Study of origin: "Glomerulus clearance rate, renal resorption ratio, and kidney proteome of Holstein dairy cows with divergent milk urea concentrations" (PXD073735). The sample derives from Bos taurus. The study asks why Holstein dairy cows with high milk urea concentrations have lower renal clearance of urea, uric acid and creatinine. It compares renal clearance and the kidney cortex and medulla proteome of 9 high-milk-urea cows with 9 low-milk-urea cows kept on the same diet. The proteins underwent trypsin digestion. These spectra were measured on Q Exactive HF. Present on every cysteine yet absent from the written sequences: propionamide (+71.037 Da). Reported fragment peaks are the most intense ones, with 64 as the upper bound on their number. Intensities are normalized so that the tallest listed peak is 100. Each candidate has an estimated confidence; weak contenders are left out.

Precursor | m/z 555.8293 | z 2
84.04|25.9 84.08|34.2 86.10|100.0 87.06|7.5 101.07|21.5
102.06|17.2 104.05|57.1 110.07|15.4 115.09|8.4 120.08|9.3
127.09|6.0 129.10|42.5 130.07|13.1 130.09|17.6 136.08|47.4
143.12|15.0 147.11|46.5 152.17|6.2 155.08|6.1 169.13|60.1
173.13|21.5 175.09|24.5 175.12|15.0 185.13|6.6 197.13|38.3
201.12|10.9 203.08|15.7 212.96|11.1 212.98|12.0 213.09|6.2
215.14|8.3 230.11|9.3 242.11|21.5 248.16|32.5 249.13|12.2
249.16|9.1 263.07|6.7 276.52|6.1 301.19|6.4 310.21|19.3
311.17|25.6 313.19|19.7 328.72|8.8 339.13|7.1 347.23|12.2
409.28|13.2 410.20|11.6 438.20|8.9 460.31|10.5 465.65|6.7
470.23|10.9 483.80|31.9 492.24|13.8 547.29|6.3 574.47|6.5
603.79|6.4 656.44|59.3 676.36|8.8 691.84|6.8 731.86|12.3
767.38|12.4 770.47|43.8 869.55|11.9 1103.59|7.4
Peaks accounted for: 84.08 is immonium K-17 | 86.10 is immonium L/I | 87.06 is immonium N | 129.10 is y1-18 | 130.09 is y1-17 | 147.11 is y1 | 242.11 is b3 | 248.16 is y2 | 310.21 is PVL internal | 311.17 is PVN internal | 328.72 is y6(2+) | 347.23 is y3 | 409.28 is PVLV internal | 438.20 is b5-17 | 460.31 is y4 | 483.80 is y9(2+) | 656.44 is y6 | 770.47 is y7 | 869.55 is y8
Candidates, best first:
1. SGPVNPVLVTK 99%
Chemical formula: C50H87N13O15
Theoretical neutral mass: 1109.6445 Da
Precursor error: -0.4 ppm
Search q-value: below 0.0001
Protein: Solute carrier family 26 member 6 (SLC26A6, Q08DQ8)
Protein positions: 752-762
Organism: Bos taurus
Measured neutral mass: 1109.644 Da